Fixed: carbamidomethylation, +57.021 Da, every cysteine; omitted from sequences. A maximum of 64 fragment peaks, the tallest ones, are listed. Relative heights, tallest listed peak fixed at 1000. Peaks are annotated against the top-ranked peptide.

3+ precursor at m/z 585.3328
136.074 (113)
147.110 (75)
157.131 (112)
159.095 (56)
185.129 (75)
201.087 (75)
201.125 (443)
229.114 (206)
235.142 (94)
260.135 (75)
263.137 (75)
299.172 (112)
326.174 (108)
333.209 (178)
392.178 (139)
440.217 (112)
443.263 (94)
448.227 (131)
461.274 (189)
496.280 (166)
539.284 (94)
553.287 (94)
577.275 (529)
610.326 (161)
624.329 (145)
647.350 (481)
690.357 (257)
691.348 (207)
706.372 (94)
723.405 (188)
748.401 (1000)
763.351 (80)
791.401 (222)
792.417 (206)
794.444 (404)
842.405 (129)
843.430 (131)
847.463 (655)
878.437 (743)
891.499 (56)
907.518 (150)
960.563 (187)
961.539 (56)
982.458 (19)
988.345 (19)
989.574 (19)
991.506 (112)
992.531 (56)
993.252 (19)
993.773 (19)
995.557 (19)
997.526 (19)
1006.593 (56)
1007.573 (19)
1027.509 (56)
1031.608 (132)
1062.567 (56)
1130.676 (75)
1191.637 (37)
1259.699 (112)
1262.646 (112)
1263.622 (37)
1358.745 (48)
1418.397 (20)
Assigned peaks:
y1: 147.110
y3: 333.209
y4: 461.274
y5: 647.350
y6: 748.401
y7: 847.463
y8: 960.563
y9: 1031.608
y10: 1130.676
y11: 1259.699
y12: 1358.745
b2: 185.129
b3: 299.172
b6: 624.329
b7: 723.405
b8: 794.444
b9: 907.518
b10: 1006.593
y4-H2O: 443.263
b7-NH3: 706.372
b10-NH3: 989.574
a2: 157.131
int. VT: 201.125
int. PVE: 326.174
int. NPVE: 440.217
int. PVEVA: 496.280
W immonium: 159.095
Proposed peptides: {"ALNPVEVALVTWQSVK": "99%"}
PTMs: none
Theoretical neutral mass: 1752.9774 Da
Cleavages seen: 13 of 15
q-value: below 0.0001
Order not fixed by the main ion series: A1-L2, S14-V15

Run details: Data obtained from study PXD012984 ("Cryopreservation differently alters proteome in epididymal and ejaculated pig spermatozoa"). Material from Sus scrofa domesticus was analysed. Recorded for this sample: material: spermatozoa. Proteolysis was carried out with trypsin. Instrument for these spectra: TripleTOF 5600.